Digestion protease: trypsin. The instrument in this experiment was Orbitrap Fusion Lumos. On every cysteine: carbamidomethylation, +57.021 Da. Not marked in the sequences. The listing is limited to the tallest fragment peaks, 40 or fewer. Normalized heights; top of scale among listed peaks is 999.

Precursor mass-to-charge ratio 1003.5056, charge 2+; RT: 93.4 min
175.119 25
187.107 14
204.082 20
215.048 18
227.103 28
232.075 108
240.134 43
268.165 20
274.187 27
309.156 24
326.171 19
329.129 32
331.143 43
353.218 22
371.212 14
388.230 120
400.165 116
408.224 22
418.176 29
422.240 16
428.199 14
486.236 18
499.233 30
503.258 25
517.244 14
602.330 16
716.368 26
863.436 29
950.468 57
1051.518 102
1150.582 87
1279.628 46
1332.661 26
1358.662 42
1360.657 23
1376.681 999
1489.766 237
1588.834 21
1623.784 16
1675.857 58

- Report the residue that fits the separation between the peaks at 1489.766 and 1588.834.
  With a residue mass of 99.068, valine (V) matches the gap of 99.068.

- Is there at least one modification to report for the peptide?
  No, nothing to report.

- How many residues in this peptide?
  18 residues in total.

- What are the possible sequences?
  #1 ACVSVLPEVTSFNVDNVR (99%)

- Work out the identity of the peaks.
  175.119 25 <y1>
187.107 14 <internal-VS>
204.082 20 <a2>
215.048 18 <?>
227.103 28 <internal-PE>
232.075 108 <b2>
240.134 43 <?>
268.165 20 <?>
274.187 27 <y2>
309.156 24 <?>
326.171 19 <internal-PEV>
329.129 32 <?>
331.143 43 <b3>
353.218 22 <?>
371.212 14 <?>
388.230 120 <y3>
400.165 116 <b4-18>
408.224 22 <?>
418.176 29 <b4>
422.240 16 <?>
428.199 14 <?>
486.236 18 <y4-17>
499.233 30 <b5-18>
503.258 25 <y4>
517.244 14 <b5>
602.330 16 <y5>
716.368 26 <y6>
863.436 29 <y7>
950.468 57 <y8>
1051.518 102 <y9>
1150.582 87 <y10>
1279.628 46 <y11>
1332.661 26 <?>
1358.662 42 <y12-18>
1360.657 23 <?>
1376.681 999 <y12>
1489.766 237 <y13>
1588.834 21 <y14>
1623.784 16 <?>
1675.857 58 <y15>

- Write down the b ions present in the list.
  b2, b3, b4 and b5.

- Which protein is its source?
  T-complex protein 1 subunit theta (g.20738, A0A1B6FCW8, Cuerna arida), residues 186 to 203.

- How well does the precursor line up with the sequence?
  The calculated value is m/z 1003.5042, and the resulting error is +1.4 ppm.

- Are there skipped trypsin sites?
  Zero missed sites.